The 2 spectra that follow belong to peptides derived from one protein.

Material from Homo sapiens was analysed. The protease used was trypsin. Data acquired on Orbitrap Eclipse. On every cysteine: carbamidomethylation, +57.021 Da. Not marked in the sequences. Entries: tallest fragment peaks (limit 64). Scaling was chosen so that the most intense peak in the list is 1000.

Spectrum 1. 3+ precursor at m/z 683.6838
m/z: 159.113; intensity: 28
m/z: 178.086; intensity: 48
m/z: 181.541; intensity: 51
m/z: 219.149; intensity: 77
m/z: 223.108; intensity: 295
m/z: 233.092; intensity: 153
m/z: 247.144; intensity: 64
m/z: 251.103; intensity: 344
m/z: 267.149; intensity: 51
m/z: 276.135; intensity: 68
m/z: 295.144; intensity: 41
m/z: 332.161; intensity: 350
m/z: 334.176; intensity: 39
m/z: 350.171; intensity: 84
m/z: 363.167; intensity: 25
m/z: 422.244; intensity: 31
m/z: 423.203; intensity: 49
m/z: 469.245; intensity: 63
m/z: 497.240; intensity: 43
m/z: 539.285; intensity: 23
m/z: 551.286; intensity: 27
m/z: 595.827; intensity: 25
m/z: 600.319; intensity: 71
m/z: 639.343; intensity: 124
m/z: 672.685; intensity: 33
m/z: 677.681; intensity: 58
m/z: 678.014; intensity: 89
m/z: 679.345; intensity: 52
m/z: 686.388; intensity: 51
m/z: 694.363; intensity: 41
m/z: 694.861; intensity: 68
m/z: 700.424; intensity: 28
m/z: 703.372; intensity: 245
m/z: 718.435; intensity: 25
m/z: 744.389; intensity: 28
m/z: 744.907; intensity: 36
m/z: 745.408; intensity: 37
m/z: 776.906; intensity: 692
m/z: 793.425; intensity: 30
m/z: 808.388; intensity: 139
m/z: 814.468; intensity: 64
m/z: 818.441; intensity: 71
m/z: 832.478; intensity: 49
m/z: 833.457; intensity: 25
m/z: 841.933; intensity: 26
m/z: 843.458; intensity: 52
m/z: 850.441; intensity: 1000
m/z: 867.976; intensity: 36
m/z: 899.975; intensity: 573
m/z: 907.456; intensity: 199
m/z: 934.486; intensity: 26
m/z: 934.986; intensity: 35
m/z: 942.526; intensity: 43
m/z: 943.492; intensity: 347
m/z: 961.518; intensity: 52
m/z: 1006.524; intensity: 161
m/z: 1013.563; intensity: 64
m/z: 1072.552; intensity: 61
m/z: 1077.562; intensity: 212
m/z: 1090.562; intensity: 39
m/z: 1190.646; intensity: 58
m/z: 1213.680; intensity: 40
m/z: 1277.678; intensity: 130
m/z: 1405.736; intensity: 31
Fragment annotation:
422.244 y3
551.286 y4
679.345 y5
808.388 y6
907.456 y7
1006.524 y8
1077.562 y9
539.285 y9^2+
1190.646 y10
595.827 y10^2+
1277.678 y11
639.343 y11^2+
1405.736 y12
703.372 y12^2+
776.906 y13^2+
850.441 y14^2+
899.975 y15^2+
600.319 y15^3+
943.492 y16^2+
251.103 b2
350.171 b3
497.240 b4
744.389 y6-64
843.458 y7-64
942.526 y8-64
1013.563 y9-64
1213.680 y11-64
694.363 y12-18^2+
694.861 y12-17^2+
744.907 y13-64^2+
818.441 y14-64^2+
841.933 y14-17^2+
867.976 y15-64^2+
934.486 y16-18^2+
934.986 y16-17^2+
233.092 b2-18
332.161 b3-18
223.108 a2
469.245 a4
677.681 precursor-18^3+
678.014 precursor-17^3+
219.149 int. VF-28
247.144 int. VF
267.149 int. FF-28
276.135 int. FQ
295.144 int. FF
334.176 int. SVF
363.167 int. FQS
423.203 int. FFQ
745.408 y13-64^2+ M+1
Sequences that fit:
  YSVFFQSLAVVEQEM[Oxidation]KK (prob. 99%)

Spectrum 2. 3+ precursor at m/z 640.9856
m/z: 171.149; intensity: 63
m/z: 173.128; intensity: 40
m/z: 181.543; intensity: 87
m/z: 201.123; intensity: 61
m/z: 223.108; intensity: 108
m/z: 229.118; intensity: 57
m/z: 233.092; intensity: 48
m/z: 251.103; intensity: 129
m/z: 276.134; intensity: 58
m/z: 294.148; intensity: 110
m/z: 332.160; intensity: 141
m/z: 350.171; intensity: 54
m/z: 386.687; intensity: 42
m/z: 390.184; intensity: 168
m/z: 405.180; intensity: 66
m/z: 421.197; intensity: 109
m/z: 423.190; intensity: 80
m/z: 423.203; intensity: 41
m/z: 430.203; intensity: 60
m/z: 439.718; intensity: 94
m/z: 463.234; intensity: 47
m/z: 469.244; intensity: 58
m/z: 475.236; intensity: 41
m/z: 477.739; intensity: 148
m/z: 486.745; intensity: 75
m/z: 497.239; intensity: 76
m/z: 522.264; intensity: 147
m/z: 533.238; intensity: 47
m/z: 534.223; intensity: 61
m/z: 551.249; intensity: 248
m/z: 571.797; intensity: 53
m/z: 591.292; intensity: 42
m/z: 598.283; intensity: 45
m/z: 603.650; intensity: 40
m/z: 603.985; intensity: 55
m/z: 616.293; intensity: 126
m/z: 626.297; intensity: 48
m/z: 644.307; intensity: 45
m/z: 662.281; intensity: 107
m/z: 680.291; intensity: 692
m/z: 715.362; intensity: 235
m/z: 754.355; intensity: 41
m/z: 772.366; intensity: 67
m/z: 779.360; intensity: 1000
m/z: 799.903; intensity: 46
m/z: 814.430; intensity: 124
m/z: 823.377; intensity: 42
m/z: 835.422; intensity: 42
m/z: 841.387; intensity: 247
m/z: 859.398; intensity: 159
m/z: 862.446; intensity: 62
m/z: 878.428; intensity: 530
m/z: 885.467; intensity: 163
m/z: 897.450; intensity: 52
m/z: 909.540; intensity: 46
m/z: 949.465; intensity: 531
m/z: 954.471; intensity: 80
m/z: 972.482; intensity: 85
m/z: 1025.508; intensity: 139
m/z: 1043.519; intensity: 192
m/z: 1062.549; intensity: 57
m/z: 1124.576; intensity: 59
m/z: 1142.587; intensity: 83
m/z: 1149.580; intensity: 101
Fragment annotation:
294.148 y2
423.190 y3
551.249 y4
680.291 y5
779.360 y6
390.184 y6^2+
878.428 y7
439.718 y7^2+
949.465 y8
475.236 y8^2+
1062.549 y9
1149.580 y10
251.103 b2
350.171 b3
497.239 b4
644.307 b5
772.366 b6
859.398 b7
972.482 b8
1043.519 b9
1142.587 b10
405.180 y3-18
533.238 y4-18
534.223 y4-17
616.293 y5-64
662.281 y5-18
715.362 y6-64
814.430 y7-64
885.467 y8-64
233.092 b2-18
332.160 b3-18
626.297 b5-18
754.355 b6-18
841.387 b7-18
954.471 b8-18
1025.508 b9-18
1124.576 b10-18
223.108 a2
469.244 a4
173.128 int. SL-28
201.123 int. SL
229.118 int. VE
276.134 int. FQ
423.203 int. FFQ
Sequences that fit:
  YSVFFQSLAVVEQEM[Oxidation]K (prob. 99%)

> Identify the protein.
26S proteasome non-ATPase regulatory subunit 6 (PSMD6, Q15008).

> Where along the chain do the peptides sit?
YSVFFQSLAVVEQEMK (268-283), YSVFFQSLAVVEQEMKK (268-284).

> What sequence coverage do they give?
Covered residues: 17/389 (4%).